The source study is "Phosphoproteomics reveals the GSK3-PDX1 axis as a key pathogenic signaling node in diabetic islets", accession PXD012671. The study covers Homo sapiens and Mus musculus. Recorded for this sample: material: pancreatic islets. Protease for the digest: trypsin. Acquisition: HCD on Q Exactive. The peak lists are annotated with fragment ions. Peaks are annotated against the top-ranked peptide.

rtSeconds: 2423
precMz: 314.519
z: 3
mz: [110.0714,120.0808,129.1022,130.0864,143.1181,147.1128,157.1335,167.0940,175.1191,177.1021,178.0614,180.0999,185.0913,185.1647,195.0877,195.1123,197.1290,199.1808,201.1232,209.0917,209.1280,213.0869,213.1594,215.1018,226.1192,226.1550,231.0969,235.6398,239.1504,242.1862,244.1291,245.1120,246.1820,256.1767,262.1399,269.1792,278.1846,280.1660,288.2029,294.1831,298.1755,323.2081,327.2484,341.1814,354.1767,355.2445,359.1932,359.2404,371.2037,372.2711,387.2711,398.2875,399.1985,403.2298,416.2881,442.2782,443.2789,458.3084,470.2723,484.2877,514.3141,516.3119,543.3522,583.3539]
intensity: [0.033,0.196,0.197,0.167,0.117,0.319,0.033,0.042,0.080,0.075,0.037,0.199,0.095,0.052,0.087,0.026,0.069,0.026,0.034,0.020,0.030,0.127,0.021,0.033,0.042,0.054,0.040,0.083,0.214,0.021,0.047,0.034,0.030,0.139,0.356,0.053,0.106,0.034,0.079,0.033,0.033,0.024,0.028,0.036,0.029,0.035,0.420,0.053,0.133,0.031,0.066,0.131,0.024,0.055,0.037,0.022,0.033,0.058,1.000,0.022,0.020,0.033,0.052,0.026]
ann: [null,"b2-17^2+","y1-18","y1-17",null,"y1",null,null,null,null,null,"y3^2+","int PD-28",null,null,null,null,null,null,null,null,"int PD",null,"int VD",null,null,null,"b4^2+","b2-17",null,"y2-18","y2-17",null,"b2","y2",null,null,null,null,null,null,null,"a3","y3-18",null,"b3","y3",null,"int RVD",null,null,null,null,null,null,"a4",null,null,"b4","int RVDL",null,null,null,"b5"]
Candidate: VRVDLPDK
Match probability: 0.99
Mods: none | Elemental formula: C41H72N12O13 | Monoisotopic mass: 940.5342 Da | Matched intensity: 67% | Cleavages seen: 6 of 7 | Observed mass: 940.535 Da